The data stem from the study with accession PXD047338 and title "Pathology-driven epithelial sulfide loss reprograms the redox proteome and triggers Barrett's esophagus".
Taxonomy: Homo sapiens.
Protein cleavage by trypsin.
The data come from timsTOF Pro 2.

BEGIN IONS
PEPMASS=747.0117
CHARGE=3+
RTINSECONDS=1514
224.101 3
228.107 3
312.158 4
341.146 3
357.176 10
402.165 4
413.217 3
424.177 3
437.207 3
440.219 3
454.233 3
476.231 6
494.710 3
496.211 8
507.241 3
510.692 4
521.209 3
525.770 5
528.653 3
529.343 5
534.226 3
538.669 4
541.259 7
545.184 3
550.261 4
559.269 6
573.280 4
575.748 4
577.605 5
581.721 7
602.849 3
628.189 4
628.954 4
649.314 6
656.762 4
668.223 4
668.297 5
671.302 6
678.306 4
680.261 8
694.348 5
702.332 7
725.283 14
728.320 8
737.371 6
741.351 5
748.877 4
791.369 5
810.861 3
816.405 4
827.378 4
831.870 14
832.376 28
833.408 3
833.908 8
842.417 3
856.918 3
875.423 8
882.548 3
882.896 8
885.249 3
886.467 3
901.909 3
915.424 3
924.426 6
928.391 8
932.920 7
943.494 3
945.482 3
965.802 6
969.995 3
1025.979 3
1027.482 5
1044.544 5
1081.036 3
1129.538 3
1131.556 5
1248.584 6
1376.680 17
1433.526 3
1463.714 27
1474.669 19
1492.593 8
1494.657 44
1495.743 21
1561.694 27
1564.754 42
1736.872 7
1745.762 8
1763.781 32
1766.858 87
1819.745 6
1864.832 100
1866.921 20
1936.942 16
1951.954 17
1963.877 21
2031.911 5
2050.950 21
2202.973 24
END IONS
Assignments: 928.391 [y8], 1474.669 [y14], 1561.694 [y15], 831.870 [y16^2], 1763.781 [y17], 1864.832 [y18], 932.920 [y18^2], 1963.877 [y19], 2050.950 [y20], 1025.979 [y20^2], 476.231 [b5], 1376.680 [y14-H3PO4], 1463.714 [y15-H3PO4], 1564.754 [y16-H3PO4], 1745.762 [y17-H2O], 833.408 [y17-H3PO4^2], 1766.858 [y18-H3PO4], 924.426 [y18-NH3^2], 357.176 [b4-H2O], 559.269 [b6-H2O], 832.376 [y16^2 M+1]
Match: STSVTTTSSASVTTTSNAS[Phospho]GRR
Confidence: doubtful
Other candidates: STSVTTTSSASVTTTS[Phospho]NASGRR, doubtful; STSVTTTSSAS[Phospho]VTTTSNASGRR, doubtful; STSVTTTSSASVTTT[Phospho]SNASGRR, doubtful
Positional isomers that this scan does not fully resolve.